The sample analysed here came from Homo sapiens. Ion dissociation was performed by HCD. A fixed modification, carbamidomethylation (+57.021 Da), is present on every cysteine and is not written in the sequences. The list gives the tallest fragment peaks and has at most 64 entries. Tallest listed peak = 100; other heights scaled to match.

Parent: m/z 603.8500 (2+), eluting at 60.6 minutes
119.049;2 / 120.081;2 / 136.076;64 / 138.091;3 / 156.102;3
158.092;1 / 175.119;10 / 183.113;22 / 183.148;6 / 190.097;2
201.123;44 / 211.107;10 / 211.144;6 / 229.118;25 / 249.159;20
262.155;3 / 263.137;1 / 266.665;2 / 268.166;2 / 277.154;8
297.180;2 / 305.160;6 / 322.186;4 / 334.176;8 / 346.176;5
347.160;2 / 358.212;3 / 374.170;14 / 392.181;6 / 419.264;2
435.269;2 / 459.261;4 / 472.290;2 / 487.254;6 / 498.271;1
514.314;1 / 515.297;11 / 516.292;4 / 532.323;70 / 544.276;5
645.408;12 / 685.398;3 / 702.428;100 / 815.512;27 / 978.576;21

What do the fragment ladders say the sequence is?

For the precursor at m/z 603.8500 in charge state 2+, the neutral mass is 1205.685 Da.

y ions, from the C-terminus, starting at water plus a proton (19.018):
y1 175.119: +156.101 = R
y2 322.186: +147.067 = F
y3 435.269: +113.083 = L/I
y4 532.323: +97.054 = P
y5 645.408: +113.085 = L/I
y6 702.428: +57.020 = G
y7 815.512: +113.084 = L/I
y8 978.576: +163.064 = Y
Taking the last y ion from MH+ leaves 228.12 = a gap that could be D + L/I, or E + V

The b ladder begins at 1.007 (a proton) and is read from the N-terminus:
b2 229.118: +228.111 = a gap that could be D + L/I, or E + V, or M + P
b3 392.181: +163.063 = Y

From these steps alone: {228.111}YLGLPLFR. I and L are not distinguished.

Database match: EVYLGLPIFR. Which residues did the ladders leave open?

- EV: calculated 228.111, observed 228.111
Whole peptide: calculated 1205.681 Da, measured 1205.685.

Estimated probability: 90%
Peak assignments:
* 120.08 = imm(F)
* 136.08 = imm(Y)
* 158.09 = y1-NH3
* 175.12 = y1
* 183.15 = int. LP-CO
* 201.12 = a2
* 211.11 = b2-H2O
* 211.14 = int. LP
* 229.12 = b2
* 249.16 = int. YL-CO
* 263.14 = int. VY
* 268.17 = int. GLP
* 277.15 = int. YL
* 305.16 = y2-NH3
* 322.19 = y2
* 334.18 = int. YLG
* 358.21 = int. PIF
* 374.17 = b3-H2O
* 392.18 = b3
* 435.27 = y3
* 487.25 = b4-H2O
* 514.31 = y4-H2O
* 515.30 = y4-NH3
* 532.32 = y4
* 544.28 = b5-H2O
* 645.41 = y5
* 685.40 = y6-NH3
* 702.43 = y6
* 815.51 = y7
* 978.58 = y8